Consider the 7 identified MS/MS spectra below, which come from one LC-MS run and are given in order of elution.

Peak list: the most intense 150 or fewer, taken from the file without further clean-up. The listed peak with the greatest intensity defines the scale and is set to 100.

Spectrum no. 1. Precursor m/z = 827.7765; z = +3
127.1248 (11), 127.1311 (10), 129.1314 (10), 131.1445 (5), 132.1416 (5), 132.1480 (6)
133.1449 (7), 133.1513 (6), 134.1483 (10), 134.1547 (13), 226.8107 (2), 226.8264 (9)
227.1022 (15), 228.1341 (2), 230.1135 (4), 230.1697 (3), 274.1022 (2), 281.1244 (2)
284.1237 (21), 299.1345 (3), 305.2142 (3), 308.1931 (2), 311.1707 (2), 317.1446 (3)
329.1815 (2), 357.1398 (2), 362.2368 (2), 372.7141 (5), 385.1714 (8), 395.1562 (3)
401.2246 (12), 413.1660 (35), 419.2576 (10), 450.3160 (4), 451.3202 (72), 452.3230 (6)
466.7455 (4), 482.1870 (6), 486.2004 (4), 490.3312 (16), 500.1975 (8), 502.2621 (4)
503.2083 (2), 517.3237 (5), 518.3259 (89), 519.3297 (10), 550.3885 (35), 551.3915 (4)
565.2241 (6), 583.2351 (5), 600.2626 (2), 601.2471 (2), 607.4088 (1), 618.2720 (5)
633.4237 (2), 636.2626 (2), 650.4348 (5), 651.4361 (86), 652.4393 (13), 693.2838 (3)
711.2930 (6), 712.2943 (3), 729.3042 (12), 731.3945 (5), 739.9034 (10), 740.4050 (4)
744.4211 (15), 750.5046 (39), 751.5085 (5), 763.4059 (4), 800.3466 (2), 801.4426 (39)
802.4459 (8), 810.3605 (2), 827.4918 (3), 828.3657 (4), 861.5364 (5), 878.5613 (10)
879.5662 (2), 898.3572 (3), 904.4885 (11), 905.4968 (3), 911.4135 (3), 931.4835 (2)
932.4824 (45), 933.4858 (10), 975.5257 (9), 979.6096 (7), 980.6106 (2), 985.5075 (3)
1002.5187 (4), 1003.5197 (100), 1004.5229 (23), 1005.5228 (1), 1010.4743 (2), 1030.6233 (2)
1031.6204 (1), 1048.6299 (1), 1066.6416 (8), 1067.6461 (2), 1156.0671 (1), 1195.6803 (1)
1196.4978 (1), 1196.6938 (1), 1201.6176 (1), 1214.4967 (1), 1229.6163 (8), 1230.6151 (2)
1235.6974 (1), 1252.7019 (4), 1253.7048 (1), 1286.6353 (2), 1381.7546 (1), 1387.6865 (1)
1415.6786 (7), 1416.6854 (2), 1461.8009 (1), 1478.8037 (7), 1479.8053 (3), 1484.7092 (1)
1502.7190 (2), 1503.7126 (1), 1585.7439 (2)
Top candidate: [+304.2071]-GGVPEGMAPEGESTQVTVK[+304.2071]
Assignment confidence: almost certain
Molecular formula: C94[13C]14H179N23[15N]4O36S | Explained intensity: 86%
Assignments:
127.1248 → reporter
127.1311 → reporter
129.1314 → reporter
131.1445 → reporter
132.1416 → reporter
132.1480 → reporter
133.1449 → reporter
133.1513 → reporter
134.1483 → reporter
134.1547 → reporter
227.1022 → int PE
228.1341 → int QV
230.1135 → int TQ
274.1022 → int GES
284.1237 → int PEG
299.1345 → int STQ-H2O
305.2142 → cleaved tag
311.1707 → int TQV-H2O
317.1446 → int STQ
329.1815 → int TQV
362.2368 → b1
413.1660 → int PEGE
419.2576 → b2
451.3202 → y1
452.3230 → y1 isotope
486.2004 → int PEGMA
490.3312 → a3
500.1975 → int PEGES
518.3259 → b3
519.3297 → b3 isotope
550.3885 → y2
551.3915 → y2 isotope
601.2471 → int PEGEST
633.4237 → y3-H2O
651.4361 → y3
652.4393 → y3 isotope
731.3945 → y11-NH3++
739.9034 → y11++
740.4050 → y11++ isotope
744.4211 → b5
750.5046 → y4
751.5085 → y4 isotope
801.4426 → b6
802.4459 → b6 isotope
861.5364 → y5-NH3
878.5613 → y5
879.5662 → y5 isotope
904.4885 → a7
905.4968 → a7 isotope
932.4824 → b7
933.4858 → b7 isotope
975.5257 → a8
979.6096 → y6
980.6106 → y6 isotope
985.5075 → b8-H2O
1003.5197 → b8
1004.5229 → b8 isotope
1005.5228 → b8 2nd isotope
1048.6299 → y7-H2O
1066.6416 → y7
1067.6461 → y7 isotope
1195.6803 → y8
1196.6938 → y8 isotope
1201.6176 → a10
1229.6163 → b10
1230.6151 → b10 isotope
1252.7019 → y9
1253.7048 → y9 isotope
1286.6353 → b11
1381.7546 → y10
1387.6865 → a12
1415.6786 → b12
1416.6854 → b12 isotope
1478.8037 → y11
1479.8053 → y11 isotope
1484.7092 → b13-H2O
1502.7190 → b13
1503.7126 → b13 isotope
1585.7439 → b14-H2O

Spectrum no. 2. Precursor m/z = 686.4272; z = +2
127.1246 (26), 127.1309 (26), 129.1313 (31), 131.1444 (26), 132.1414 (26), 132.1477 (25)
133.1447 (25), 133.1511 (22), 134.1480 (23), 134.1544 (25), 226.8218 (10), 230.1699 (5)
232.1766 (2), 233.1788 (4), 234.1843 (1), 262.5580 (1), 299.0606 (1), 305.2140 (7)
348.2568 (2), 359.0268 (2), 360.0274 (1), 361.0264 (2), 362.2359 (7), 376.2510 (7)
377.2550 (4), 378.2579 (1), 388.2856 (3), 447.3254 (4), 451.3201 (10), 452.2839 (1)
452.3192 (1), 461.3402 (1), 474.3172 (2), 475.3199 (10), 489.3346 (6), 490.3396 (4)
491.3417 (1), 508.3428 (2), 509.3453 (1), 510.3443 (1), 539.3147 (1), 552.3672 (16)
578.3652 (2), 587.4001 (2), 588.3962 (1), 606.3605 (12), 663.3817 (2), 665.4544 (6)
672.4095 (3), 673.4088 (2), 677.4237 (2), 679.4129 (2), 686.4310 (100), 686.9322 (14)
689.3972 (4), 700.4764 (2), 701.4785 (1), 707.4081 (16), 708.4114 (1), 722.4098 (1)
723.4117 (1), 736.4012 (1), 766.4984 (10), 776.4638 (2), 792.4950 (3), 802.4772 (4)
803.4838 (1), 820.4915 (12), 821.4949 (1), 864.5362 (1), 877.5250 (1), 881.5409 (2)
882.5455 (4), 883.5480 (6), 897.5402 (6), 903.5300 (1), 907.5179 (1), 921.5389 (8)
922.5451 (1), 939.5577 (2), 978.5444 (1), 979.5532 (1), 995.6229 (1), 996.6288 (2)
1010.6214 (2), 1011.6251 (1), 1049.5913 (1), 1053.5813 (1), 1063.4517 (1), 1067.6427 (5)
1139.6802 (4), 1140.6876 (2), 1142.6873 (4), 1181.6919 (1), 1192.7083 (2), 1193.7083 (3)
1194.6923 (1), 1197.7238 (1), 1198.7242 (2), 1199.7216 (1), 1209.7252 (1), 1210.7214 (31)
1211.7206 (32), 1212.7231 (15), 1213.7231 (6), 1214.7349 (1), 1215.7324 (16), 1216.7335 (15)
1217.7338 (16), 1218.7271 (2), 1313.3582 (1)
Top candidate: [+304.2071]-GLMTITK[+304.2071]
Assignment confidence: almost certain
Molecular formula: C49[13C]14H112N10[15N]4O16S | Explained intensity: 66%
Assignments:
127.1246 → reporter
127.1309 → reporter
129.1313 → reporter
131.1444 → reporter
132.1414 → reporter
132.1477 → reporter
133.1447 → reporter
133.1511 → reporter
134.1480 → reporter
134.1544 → reporter
305.2140 → cleaved tag
362.2359 → b1
447.3254 → a2
451.3201 → y1
452.3192 → y1 isotope
475.3199 → b2
552.3672 → y2
578.3652 → a3
606.3605 → b3
665.4544 → y3
677.4237 → prec-H2O++
679.4129 → a4
686.4310 → prec++
686.9322 → prec++ isotope
689.3972 → b4-H2O
707.4081 → b4
708.4114 → b4 isotope
766.4984 → y4
792.4950 → a5
802.4772 → b5-H2O
803.4838 → b5-H2O isotope
820.4915 → b5
821.4949 → b5 isotope
897.5402 → y5
903.5300 → b6-H2O
921.5389 → b6
922.5451 → b6 isotope
1010.6214 → y6
1011.6251 → y6 isotope

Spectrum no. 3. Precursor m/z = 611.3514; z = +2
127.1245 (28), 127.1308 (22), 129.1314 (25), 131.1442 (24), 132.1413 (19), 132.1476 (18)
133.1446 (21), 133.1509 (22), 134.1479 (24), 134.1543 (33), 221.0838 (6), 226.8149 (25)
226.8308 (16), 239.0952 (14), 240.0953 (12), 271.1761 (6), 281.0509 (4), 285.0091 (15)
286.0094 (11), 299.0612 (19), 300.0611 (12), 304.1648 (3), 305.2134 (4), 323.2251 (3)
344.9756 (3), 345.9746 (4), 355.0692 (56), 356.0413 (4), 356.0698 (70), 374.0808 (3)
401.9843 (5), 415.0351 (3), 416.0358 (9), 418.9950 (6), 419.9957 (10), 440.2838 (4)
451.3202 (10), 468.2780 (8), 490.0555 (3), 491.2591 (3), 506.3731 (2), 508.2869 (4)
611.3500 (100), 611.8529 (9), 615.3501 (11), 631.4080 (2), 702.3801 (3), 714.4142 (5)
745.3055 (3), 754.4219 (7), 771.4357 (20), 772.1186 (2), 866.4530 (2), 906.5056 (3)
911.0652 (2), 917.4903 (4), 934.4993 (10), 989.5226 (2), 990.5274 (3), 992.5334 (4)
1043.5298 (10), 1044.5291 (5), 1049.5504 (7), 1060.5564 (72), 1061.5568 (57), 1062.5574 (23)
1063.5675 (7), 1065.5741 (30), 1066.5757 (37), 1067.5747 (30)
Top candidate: [+304.2071]-YFVGYLR
Assignment confidence: highly likely
Molecular formula: C54[13C]7H89N11[15N]2O13 | Explained intensity: 40%
Assignments:
127.1245 → reporter
127.1308 → reporter
129.1314 → reporter
131.1442 → reporter
132.1413 → reporter
132.1476 → reporter
133.1446 → reporter
133.1509 → reporter
134.1479 → reporter
134.1543 → reporter
271.1761 → y2-NH3
305.2134 → cleaved tag
440.2838 → a1
468.2780 → b1
491.2591 → y4-NH3
508.2869 → y4
611.3500 → prec++
611.8529 → prec++ isotope
615.3501 → b2
714.4142 → b3
754.4219 → y6
771.4357 → b4
906.5056 → a5
934.4993 → b5

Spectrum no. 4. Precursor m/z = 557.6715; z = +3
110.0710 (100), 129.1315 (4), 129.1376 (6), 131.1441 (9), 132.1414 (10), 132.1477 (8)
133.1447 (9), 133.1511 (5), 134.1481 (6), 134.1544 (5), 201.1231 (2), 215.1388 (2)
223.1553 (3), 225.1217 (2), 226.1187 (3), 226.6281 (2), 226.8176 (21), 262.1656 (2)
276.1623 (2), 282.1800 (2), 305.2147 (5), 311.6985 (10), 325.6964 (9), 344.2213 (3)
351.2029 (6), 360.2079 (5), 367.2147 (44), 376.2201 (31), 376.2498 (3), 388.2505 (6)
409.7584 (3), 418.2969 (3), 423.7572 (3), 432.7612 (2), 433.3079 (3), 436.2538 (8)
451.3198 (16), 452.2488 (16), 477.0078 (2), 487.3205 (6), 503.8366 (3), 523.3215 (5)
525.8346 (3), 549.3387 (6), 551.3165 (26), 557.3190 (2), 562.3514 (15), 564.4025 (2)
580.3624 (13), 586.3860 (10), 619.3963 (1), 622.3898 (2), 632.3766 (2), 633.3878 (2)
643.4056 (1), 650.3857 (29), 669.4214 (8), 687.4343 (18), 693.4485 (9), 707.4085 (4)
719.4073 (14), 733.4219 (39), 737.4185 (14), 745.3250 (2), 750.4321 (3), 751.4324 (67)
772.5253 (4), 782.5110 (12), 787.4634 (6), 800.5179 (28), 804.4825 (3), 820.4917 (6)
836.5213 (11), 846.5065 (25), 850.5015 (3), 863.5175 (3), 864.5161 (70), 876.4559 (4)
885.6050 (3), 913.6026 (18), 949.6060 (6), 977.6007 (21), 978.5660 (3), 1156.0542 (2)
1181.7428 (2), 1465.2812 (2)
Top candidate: [+304.2071]-MLTSLQLEK[+304.2071]
Assignment confidence: almost certain
Molecular formula: C62[13C]14H133N13[15N]4O21S | Explained intensity: 23%
Assignments:
129.1315 → reporter
129.1376 → reporter
131.1441 → reporter
132.1414 → reporter
132.1477 → reporter
133.1447 → reporter
133.1511 → reporter
134.1481 → reporter
134.1544 → reporter
305.2147 → cleaved tag
433.3079 → y1-H2O
436.2538 → b1
451.3198 → y1
549.3387 → b2
562.3514 → y2-H2O
580.3624 → y2
622.3898 → a3
632.3766 → b3-H2O
650.3857 → b3
693.4485 → y3
719.4073 → b4-H2O
737.4185 → b4
804.4825 → y4-NH3
850.5015 → b5
978.5660 → b6

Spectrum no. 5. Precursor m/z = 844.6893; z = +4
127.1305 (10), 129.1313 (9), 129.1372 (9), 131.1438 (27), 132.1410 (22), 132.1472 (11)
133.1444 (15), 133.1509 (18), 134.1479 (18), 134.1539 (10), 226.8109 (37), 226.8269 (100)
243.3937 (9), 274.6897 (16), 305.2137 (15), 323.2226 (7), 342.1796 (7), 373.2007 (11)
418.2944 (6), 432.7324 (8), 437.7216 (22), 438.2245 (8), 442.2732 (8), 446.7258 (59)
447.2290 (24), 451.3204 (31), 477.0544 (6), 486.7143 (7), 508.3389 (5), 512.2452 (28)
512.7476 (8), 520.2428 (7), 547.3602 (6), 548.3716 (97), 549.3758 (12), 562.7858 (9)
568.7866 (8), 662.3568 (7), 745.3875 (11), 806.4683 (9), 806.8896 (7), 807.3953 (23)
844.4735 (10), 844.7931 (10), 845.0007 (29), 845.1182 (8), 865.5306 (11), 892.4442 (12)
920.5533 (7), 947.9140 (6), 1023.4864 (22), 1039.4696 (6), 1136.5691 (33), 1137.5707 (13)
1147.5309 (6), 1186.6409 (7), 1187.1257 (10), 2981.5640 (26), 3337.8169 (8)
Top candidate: [+304.2071]-HGYTEMIPPFM[+15.9949]VNSNSLLGTGNFPK[+304.2071]
Assignment confidence: highly likely
Molecular formula: C140[13C]14H237N33[15N]4O43S2 | Explained intensity: 60%
Assignments:
127.1305 → reporter
129.1313 → reporter
129.1372 → reporter
131.1438 → reporter
132.1410 → reporter
132.1472 → reporter
133.1444 → reporter
133.1509 → reporter
134.1479 → reporter
134.1539 → reporter
274.6897 → y2++
305.2137 → cleaved tag
342.1796 → int PPF
373.2007 → b4-H2O++
437.7216 → b5-H2O++
438.2245 → b5-H2O++ isotope
442.2732 → b1
446.7258 → b5++
447.2290 → b5++ isotope
451.3204 → y1
512.2452 → b6++
512.7476 → b6++ isotope
548.3716 → y2
549.3758 → y2 isotope
568.7866 → b7++
662.3568 → b3
745.3875 → b4-H2O
892.4442 → b5
1023.4864 → b6
1136.5691 → b7
1137.5707 → b7 isotope

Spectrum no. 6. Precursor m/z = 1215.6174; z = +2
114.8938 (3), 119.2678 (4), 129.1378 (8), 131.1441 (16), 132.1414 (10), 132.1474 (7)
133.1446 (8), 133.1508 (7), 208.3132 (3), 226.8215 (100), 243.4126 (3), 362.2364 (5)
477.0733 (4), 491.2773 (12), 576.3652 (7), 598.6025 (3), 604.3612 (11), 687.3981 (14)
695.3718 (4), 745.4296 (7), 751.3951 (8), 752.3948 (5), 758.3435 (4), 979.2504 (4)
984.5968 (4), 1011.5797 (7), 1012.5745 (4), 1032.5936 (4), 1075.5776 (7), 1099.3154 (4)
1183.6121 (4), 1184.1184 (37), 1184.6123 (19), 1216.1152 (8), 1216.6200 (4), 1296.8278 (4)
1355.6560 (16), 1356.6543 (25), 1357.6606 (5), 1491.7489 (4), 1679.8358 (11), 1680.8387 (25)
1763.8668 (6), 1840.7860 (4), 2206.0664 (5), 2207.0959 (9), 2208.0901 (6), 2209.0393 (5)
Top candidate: [+304.2071]-GEIM[+15.9949]PNIPQMSAFWYAVR
Assignment confidence: highly likely
Molecular formula: C105[13C]7H169N25[15N]2O29S2 | Explained intensity: 40%
Assignments:
129.1378 → reporter
131.1441 → reporter
132.1414 → reporter
132.1474 → reporter
133.1446 → reporter
133.1508 → reporter
362.2364 → b1
491.2773 → b2
576.3652 → a3
604.3612 → b3
687.3981 → b4-CH4SO
751.3951 → b4
752.3948 → b4 isotope
1011.5797 → b7-CH4SO
1012.5745 → b7-CH4SO isotope
1075.5776 → b7
1183.6121 → prec-CH4SO++
1355.6560 → y11
1356.6543 → y11 isotope
1357.6606 → y11 2nd isotope
1679.8358 → y14

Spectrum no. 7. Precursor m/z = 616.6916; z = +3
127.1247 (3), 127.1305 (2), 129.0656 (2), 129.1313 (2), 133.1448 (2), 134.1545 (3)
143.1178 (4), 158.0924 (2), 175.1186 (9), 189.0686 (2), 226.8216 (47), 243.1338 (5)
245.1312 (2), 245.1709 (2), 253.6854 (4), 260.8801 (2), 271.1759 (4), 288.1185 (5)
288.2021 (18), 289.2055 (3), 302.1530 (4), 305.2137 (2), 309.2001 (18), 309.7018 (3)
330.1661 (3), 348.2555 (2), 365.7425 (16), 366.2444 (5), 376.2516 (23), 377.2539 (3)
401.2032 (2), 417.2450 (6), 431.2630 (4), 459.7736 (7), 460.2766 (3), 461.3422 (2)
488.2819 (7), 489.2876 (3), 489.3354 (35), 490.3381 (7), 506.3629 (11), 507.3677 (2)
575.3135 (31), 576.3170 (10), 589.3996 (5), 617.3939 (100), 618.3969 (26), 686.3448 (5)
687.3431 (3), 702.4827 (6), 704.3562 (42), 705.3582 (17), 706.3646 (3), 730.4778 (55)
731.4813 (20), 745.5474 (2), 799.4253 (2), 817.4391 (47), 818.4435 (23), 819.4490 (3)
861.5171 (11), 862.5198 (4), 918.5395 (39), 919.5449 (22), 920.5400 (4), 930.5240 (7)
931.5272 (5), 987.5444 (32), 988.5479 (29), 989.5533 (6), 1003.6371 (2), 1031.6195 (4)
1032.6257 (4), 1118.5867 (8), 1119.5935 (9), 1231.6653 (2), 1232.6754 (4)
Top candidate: [+304.2071]-ALQLMGILESAELR
Assignment confidence: almost certain
Molecular formula: C75[13C]7H143N19[15N]2O24S | Explained intensity: 70%
Assignments:
127.1247 → reporter
127.1305 → reporter
129.1313 → reporter
133.1448 → reporter
134.1545 → reporter
158.0924 → y1-NH3
175.1186 → y1
189.0686 → int MG
243.1338 → int LE
245.1312 → int LM
271.1759 → y2-NH3
288.1185 → int ESA
288.2021 → y2
289.2055 → y2 isotope
302.1530 → int LMG
305.2137 → cleaved tag
330.1661 → int LES
348.2555 → a1
376.2516 → b1
377.2539 → b1 isotope
401.2032 → int LESA
417.2450 → y3
461.3422 → a2
488.2819 → y4
489.2876 → y4 isotope
489.3354 → b2
490.3381 → b2 isotope
575.3135 → y5
576.3170 → y5 isotope
589.3996 → a3
686.3448 → y6-H2O
687.3431 → y6-H2O isotope
702.4827 → a4
704.3562 → y6
705.3582 → y6 isotope
706.3646 → y6 2nd isotope
730.4778 → b4
731.4813 → b4 isotope
799.4253 → y7-H2O
817.4391 → y7
818.4435 → y7 isotope
819.4490 → y7 2nd isotope
861.5171 → b5
862.5198 → b5 isotope
918.5395 → b6
919.5449 → b6 isotope
920.5400 → b6 2nd isotope
930.5240 → y8
931.5272 → y8 isotope
987.5444 → y9
988.5479 → y9 isotope
989.5533 → y9 2nd isotope
1031.6195 → b7
1032.6257 → b7 isotope
1118.5867 → y10
1119.5935 → y10 isotope
1231.6653 → y11

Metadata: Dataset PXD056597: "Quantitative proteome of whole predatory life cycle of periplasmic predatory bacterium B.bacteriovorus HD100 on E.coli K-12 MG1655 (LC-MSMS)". This one is from Bdellovibrio bacteriovorus HD100. Sample conditions: strain: HD100 and K-12 MG1655; material: cell pellet; genotype: wild type; medium: Ca/HEPES buffer. Peptides were generated by digestion with trypsin. The instrument used was Orbitrap Fusion Lumos.